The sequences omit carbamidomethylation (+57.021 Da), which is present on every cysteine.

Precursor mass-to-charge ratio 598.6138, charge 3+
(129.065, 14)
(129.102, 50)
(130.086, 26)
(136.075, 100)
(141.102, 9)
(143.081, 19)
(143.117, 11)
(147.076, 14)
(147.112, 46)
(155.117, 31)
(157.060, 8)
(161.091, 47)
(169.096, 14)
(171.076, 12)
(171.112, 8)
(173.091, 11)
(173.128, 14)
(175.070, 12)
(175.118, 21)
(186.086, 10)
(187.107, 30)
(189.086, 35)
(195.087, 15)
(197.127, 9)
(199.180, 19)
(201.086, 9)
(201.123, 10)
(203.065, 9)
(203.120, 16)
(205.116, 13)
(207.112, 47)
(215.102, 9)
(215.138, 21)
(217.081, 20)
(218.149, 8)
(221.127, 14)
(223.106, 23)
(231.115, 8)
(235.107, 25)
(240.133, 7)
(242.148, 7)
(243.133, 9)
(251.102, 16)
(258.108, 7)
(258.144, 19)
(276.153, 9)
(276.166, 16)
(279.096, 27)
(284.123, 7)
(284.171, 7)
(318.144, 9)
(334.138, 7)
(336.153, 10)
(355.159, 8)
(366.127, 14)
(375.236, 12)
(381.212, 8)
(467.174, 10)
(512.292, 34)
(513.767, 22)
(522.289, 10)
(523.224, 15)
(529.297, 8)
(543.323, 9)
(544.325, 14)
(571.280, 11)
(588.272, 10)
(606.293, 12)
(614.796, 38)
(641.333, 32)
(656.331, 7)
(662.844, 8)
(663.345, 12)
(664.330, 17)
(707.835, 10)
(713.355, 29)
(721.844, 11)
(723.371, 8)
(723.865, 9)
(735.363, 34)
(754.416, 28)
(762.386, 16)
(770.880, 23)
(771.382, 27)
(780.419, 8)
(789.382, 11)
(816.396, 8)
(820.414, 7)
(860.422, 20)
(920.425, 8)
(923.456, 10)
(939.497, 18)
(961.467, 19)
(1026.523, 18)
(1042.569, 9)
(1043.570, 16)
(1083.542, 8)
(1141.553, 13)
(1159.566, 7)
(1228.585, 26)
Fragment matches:
y_1: 175.118
y_2: 276.166
y_3: 375.236
y_4: 512.292
y_5: 641.333
y_6: 754.416
y_8: 939.497
y_9: 1026.523
y_9(2+): 513.767
y_10: 1141.553
y_10(2+): 571.280
y_11: 1228.585
y_11(2+): 614.796
y_12(2+): 664.330
y_13(2+): 721.844
b_2: 189.086
b_4: 467.174
b_2-H2O: 171.076
b_3-H2O: 334.138
a_2: 161.091
SYD internal: 366.127
immonium Y: 136.075
Peptide candidates:
1. TSYDVSDSGQLEHVTR (high)
Modified residues: none | Monoisotopic mass: 1792.8228 Da | Explained intensity: 32% | Cleavages seen: 13 of 15 | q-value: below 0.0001 | Organism: Sparus aurata | Order not fixed by the main ion series: T1-S2, G9-Q10

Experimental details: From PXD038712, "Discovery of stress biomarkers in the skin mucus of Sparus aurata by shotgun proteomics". Sample organism: Sparus aurata. The sample: material: skin mucus; treatment: hypoxia. Protease for the digest: trypsin. Instrument: Q Exactive.